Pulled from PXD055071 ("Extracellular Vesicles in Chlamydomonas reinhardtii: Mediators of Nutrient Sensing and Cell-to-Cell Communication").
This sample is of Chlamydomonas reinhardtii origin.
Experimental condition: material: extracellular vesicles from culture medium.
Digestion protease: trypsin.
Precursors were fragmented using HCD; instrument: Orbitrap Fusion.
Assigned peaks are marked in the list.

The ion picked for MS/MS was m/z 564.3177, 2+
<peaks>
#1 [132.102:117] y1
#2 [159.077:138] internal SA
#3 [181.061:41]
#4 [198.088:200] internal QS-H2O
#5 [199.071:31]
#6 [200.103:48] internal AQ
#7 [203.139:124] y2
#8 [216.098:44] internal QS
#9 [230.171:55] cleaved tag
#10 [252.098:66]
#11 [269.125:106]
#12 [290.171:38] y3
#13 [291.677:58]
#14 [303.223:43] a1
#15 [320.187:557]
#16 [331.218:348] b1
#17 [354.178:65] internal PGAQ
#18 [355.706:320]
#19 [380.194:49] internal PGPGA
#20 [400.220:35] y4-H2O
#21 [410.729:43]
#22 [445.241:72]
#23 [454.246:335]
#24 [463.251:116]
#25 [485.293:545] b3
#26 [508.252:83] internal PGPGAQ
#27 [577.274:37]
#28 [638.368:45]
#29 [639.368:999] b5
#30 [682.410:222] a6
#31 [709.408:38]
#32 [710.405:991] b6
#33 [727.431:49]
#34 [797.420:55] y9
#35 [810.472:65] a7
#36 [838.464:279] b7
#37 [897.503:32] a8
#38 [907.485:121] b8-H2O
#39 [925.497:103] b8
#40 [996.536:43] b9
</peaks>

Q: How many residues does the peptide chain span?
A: Residues: 10.

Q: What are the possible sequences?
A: (tmt)-TPGPGAQSAL
Confidence: 99%